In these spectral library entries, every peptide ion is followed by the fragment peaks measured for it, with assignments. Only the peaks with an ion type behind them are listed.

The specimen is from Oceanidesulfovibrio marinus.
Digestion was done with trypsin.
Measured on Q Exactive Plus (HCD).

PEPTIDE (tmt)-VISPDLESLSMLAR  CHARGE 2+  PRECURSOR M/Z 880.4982
- 104.053 3.0 M immonium
- 157.108 2.7 y1-H2O
- 158.092 3.9 y1-NH3
- 175.119 33.5 y1
- 213.086 4.1 PD internal
- 229.130 5.8 y2-NH3
- 230.170 80.3 tag ion
- 246.155 4.3 y2
- 301.243 40.9 a1
- 329.238 100.0 b1
- 342.212 4.6 y3-NH3
- 359.239 2.4 y3
- 414.327 8.6 a2
- 442.322 60.8 b2
- 501.358 3.6 a3
- 511.342 2.5 b3-H2O
- 529.355 48.0 b3
- 577.311 4.0 y5
- 723.418 3.3 b5-H2O
- 741.434 31.8 b5
- 777.428 16.6 y7
- 854.521 6.0 b6
- 871.491 11.0 parent-H2O++
- 871.991 12.8 parent-H2O++ 13C
- 906.469 4.5 y8
- 1019.556 28.9 y9
- 1052.583 3.5 b8-H2O
- 1070.595 4.0 b8
- 1134.573 3.3 y10
- 1183.678 2.7 b9
- 1231.635 30.5 y11
- 1270.703 2.6 b10
- 1318.668 31.3 y12
- 1401.749 3.3 b11
- 1431.751 36.5 y13
- 1585.866 5.2 b13
Conf.: very strong

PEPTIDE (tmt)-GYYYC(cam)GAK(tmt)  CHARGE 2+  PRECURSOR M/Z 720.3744
- 136.075 7.7 Y immonium
- 230.170 100.0 tag ion
- 259.197 5.4 a1
- 287.191 23.7 b1
- 376.275 42.1 y1
- 422.259 15.4 a2
- 447.310 7.9 y2
- 450.254 30.2 b2
- 504.333 24.2 y3
- 585.321 9.5 a3
- 613.317 26.0 b3
- 664.365 27.4 y4
- 711.365 34.0 parent-H2O++
- 748.383 7.7 a4
- 776.383 17.1 b4
- 827.429 26.0 y5
- 908.411 6.0 a5
- 936.404 7.9 b5
- 990.496 18.6 y6
- 993.430 6.8 b6
- 1064.463 7.8 b7
- 1065.472 8.0 b7 13C
- 1153.549 8.6 y7
Conf.: very strong

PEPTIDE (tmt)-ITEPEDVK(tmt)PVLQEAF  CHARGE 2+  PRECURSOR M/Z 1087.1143
- 120.081 2.4 F immonium
- 166.086 5.0 y1
- 197.128 4.0 PV internal
- 230.170 65.7 tag ion
- 242.149 3.9 LQ internal
- 258.108 3.4 QE internal
- 315.259 29.3 a1
- 329.145 4.2 QEA internal
- 343.254 67.3 b1
- 348.155 2.4 y3-H2O
- 366.166 3.1 y3
- 371.193 3.8 LQE internal
- 426.291 2.7 b2-H2O
- 438.269 5.2 PVLQ internal
- 442.230 4.0 LQEA internal
- 444.301 24.5 b2
- 457.333 5.7 VK(tmt) internal
- 476.214 4.2 y4-H2O
- 494.224 4.4 y4
- 545.349 13.5 a3
- 555.333 7.5 b3-H2O
- 567.312 8.0 PVLQE internal
- 573.344 100.0 b3
- 638.350 7.9 PVLQEA internal
- 653.456 3.1 VK(tmt)PV internal
- 685.900 69.4 b8++
- 734.426 9.6 b9++
- 783.961 46.8 b10++
- 798.455 11.1 PEDVK(tmt) internal
- 799.443 13.4 b5
- 800.944 2.7 y12++
- 803.430 22.4 y7
- 840.502 53.6 b11++
- 904.532 54.7 b12++
- 914.466 63.2 b6
- 969.053 87.1 b13++
- 995.572 4.0 b14-H2O++
- 1004.572 62.4 b14++
- 1078.108 17.7 parent-H2O++
- 1078.605 32.4 parent-NH3++
- 1160.688 15.0 y8
- 1259.756 30.9 y9
- 1342.799 2.8 a8
- 1370.792 29.1 b8
- 1374.780 6.4 y10
- 1566.917 4.2 b10
- 1600.878 35.4 y12
- 1729.919 3.3 y13
- 1730.908 4.7 y13 13C
- 1830.965 13.6 y14
Conf.: very strong

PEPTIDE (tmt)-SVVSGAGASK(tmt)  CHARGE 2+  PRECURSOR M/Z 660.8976
- 230.170 100.0 tag ion
- 317.201 17.4 b1
- 376.274 37.7 y1
- 388.276 5.6 a2
- 416.269 25.5 b2
- 463.306 8.2 y2
- 515.338 23.3 b3
- 591.366 11.4 y4
- 602.369 9.3 b4
- 651.891 15.7 parent-H2O++
- 719.423 13.6 y6
- 730.424 10.4 b6
- 806.458 23.4 y7
- 905.525 13.6 y8
Conf.: very strong

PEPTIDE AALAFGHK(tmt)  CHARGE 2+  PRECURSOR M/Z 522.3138
- 110.071 33.4 H immonium
- 115.087 10.9 a2
- 120.081 14.1 F immonium
- 143.081 19.7 b2
- 157.133 5.7 AL-CO internal
- 185.128 10.2 AL internal
- 191.118 5.6 AF-CO internal
- 195.087 5.2 GH internal
- 219.112 3.7 AF internal
- 230.170 52.8 tag ion
- 256.165 100.0 b3
- 299.207 14.3 a4
- 327.202 33.2 b4
- 342.155 3.9 FGH internal
- 359.215 60.8 y4++
- 376.275 92.0 y1
- 394.734 45.8 y5++
- 403.233 4.2 ALAF internal
- 451.276 27.6 y6++
- 486.793 8.0 y7++
- 513.336 50.2 y2
- 570.355 97.5 y3
- 717.424 57.2 y4
- 788.460 28.9 y5
Conf.: very strong